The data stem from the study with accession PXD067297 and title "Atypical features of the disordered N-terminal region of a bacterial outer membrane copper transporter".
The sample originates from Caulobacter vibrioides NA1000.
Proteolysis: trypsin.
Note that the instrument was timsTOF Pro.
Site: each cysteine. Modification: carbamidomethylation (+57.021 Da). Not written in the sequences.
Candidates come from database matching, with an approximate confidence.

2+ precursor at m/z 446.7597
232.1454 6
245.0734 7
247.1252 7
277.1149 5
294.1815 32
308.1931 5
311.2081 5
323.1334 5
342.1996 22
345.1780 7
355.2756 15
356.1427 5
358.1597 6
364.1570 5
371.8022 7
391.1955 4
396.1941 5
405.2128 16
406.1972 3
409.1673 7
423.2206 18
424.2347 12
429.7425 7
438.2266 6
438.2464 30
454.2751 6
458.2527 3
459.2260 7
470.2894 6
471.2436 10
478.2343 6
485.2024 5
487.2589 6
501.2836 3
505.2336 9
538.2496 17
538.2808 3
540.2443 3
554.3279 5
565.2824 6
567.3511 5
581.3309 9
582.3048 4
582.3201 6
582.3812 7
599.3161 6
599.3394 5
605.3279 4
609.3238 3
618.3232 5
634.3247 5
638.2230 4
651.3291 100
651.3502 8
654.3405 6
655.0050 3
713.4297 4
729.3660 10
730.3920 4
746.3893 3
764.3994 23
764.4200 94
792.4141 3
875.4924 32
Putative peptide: KLLDEFK [secure, 99%]
Modified residues: none
Calculated mass: 891.5066 Da
Precursor mass error: -1.9 ppm
Explained intensity: 56%
Backbone bonds with an ion: 5 of 6
Protein: NYN domain protein (CCNA_01619, A0A0H3C8E5)
Position in protein: 33-39
Protein's organism: Caulobacter vibrioides
Observed mass: 891.505 Da
Order not fixed by the main ion series: F6-K7
Annotated peaks:
y2	294.1815
int. LLD	342.1996
b3	355.2756
int. LDE	358.1597
y3-H2O	405.2128
y3-NH3	406.1972
y3	423.2206
precursor-NH3^2+	438.2464
b4	470.2894
int. LLDE	471.2436
y4	538.2496
b5-H2O	581.3309
b5-NH3	582.3201
b5	599.3394
y5	651.3291
y6	764.4200